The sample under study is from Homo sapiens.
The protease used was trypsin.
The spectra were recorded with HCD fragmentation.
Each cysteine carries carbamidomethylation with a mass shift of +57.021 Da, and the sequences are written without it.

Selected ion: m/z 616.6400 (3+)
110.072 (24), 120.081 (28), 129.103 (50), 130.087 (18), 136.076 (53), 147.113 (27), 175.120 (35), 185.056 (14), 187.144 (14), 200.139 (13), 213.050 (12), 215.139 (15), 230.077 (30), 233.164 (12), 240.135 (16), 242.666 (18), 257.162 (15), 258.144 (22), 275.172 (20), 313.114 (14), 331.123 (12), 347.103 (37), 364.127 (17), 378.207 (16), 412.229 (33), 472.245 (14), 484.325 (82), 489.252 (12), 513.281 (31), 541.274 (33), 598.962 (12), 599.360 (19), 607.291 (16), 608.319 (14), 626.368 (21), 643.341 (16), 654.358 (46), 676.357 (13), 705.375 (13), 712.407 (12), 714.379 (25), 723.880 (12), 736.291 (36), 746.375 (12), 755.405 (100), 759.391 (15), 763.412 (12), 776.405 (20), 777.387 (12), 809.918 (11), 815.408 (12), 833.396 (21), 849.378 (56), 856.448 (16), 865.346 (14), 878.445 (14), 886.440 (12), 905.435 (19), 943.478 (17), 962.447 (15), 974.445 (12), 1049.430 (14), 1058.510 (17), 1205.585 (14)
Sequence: DNTAKLFDSTTLEHQK
Confidence in the match: 90%
PTMs: none
Elemental formula: C79H126N22O29
Error: -4.3 ppm
Backbone bonds with an ion: 13 of 15
Organism: Homo sapiens
Measured neutral mass: 1846.898 Da
Stretches of unproven order: D1-N2, K5-L6
Peaks accounted for: y1 (147.113) | y2 (275.172) | y3 (412.229) | y4 (541.274) | y5 (654.358) | y6 (755.405) | y6++ (378.207) | y7 (856.448) | y8 (943.478) | y8++ (472.245) | y9 (1058.510) | y10 (1205.585) | y12++ (723.880) | y13++ (759.391) | y14++ (809.918) | b2 (230.077) | b3 (331.123) | b6 (643.341) | b8 (905.435) | y1-H2O (129.103) | y1-NH3 (130.087) | y2-H2O (257.162) | y2-NH3 (258.144) | b2-NH3 (213.050) | b3-H2O (313.114) | b9-H2O (974.445) | internal-TL-CO (187.144) | internal-AK (200.139) | internal-TL (215.139) | immonium H (110.072) | immonium F (120.081)